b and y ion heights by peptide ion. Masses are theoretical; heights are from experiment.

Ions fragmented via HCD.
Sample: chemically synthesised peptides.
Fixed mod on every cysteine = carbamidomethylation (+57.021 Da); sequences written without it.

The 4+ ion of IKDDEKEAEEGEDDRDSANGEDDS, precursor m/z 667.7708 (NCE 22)
106.05	41	y1
221.08	41	y2
242.19	8	b2
336.10	16	y3
472.24	3	b4
522.17	5	y5
529.75	5	b9^2
587.26	8	b15^3
594.27	8	b10^2
622.79	3	b11^2
625.60	5	b16^3
654.61	14	b17^3
678.29	41	b18^3
687.31	11	b12^2
716.31	68	b19^3
735.31	38	b20^3
744.82	11	b13^2
778.33	70	b21^3
816.67	78	b22^3
855.01	100	b23^3
1016.93	5	b18^2
1102.46	3	b20^2

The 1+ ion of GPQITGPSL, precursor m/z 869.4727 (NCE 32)
155.08	14	b2
219.13	5	y2
283.14	100	b3
316.19	72	y3
373.21	37	y4
396.22	38	b4
474.26	57	y5
497.27	48	b5
554.29	34	b6
587.34	20	y6
651.35	2	b7
715.40	2	y7
812.45	3	y8

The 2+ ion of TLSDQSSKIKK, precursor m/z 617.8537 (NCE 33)
147.11	16	y1
215.14	36	b2
275.21	15	y2
302.17	5	b3
388.29	5	y3
409.76	3	y7^2
417.20	4	b4
467.27	5	y8^2
510.79	41	y9^2
516.39	4	y4
545.26	2	b5
567.33	13	y10^2
603.42	7	y5
690.45	19	y6
818.51	16	y7
847.42	4	b8
933.54	19	y8
960.50	12	b9
1020.57	100	y9
1088.59	4	b10
1133.65	1	y10

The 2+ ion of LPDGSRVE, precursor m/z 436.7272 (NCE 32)
148.06	2	y1
211.14	3	b2
380.19	100	y7^2
490.26	2	y4
547.28	43	y5
662.31	67	y6
759.36	30	y7

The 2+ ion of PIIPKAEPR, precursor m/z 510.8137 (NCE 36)
175.12	28	y1
211.14	73	b2
272.17	48	y2
300.68	2	y5^2
324.23	6	b3
349.20	16	y6^2
401.21	2	y3
405.75	2	y7^2
472.25	10	y4
600.35	100	y5
697.40	100	y6
810.48	18	y7
923.57	4	y8

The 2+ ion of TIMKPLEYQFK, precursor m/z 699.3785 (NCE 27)
147.11	5	y1
215.14	34	b2
294.18	10	y2
346.18	8	b3
422.24	3	y3
462.74	6	y7^2
474.27	2	b4
526.79	12	y8^2
552.79	1	b9^2
585.30	8	y4
592.31	18	y9^2
648.85	3	y10^2
714.35	3	y5
813.45	4	b7
827.43	2	y6
924.48	100	y7
976.52	3	b8
1052.58	14	y8
1104.58	6	b9
1183.62	23	y9
1251.64	3	b10

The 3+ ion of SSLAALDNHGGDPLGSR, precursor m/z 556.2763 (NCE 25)
175.07	10	b2
265.16	2	y5^2
288.16	12	b3
319.17	1	y3
359.19	7	b4
430.23	3	b5
448.22	2	y9^2
505.24	5	y10^2
529.31	16	y5
562.76	13	y11^2
619.30	31	y12^2
654.82	78	y13^2
690.34	100	y14^2
701.36	1	y7
746.88	33	y15^2
758.38	5	y8
790.39	3	y16^2

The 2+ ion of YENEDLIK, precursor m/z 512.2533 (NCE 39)
147.11	100	y1
260.20	79	y2
293.11	38	b2
373.28	33	y3
488.31	27	y4
617.35	15	y5
731.39	52	y6
860.44	31	y7

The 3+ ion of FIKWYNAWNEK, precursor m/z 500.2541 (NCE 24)
147.11	5	y1
261.16	15	b2
276.16	4	y2
288.64	4	y4^2
324.16	7	y5^2
381.18	3	y6^2
389.25	2	b3
390.20	20	y3
426.72	8	b6^2
462.24	3	b7^2
555.75	1	y8^2
575.33	5	b4
576.28	51	y4
619.80	100	y9^2
647.31	43	y5
676.34	31	y10^2
738.40	7	b5
761.36	14	y6
852.44	6	b6
923.48	3	b7
924.42	5	y7
1110.50	10	y8